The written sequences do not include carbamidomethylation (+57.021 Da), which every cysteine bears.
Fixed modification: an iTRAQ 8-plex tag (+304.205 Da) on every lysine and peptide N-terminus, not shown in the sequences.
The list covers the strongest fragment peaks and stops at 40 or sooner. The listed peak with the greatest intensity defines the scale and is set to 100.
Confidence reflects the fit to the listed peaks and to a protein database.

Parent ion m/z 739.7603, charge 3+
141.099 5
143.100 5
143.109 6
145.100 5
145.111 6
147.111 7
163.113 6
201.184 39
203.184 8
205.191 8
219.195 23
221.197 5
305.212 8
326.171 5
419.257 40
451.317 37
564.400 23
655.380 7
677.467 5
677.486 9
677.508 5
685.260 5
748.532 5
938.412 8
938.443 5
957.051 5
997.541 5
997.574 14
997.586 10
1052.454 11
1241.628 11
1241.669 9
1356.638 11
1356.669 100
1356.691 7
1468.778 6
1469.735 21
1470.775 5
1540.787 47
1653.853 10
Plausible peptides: {"NPRPLDEDDIALLK": "99%"}
Molecular formula: C84[13C]14H165N25[15N]2O30
Error: -1.6 ppm
Share of listed intensity explained: 61%
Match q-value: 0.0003
Peak labels:
305.212 → intact tag
326.171 → internal PLD
419.257 → b1+
451.317 → y1+
564.400 → y2+
655.380 → b3-NH3+
677.486 → y3+
748.532 → y4+
997.574 → b6+
1241.628 → b8+
1356.669 → b9+
1469.735 → b10+
1540.787 → b11+
1653.853 → b12+

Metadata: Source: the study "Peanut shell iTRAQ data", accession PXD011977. This sample is of Arachis hypogaea origin. Conditions of this sample: run type: fraction series; material: shell; extract: high-pH reversed-phase peptide fraction; itraq channels: mixed treatment conditions. Proteolytic enzyme: trypsin. These spectra were measured on TripleTOF 5600.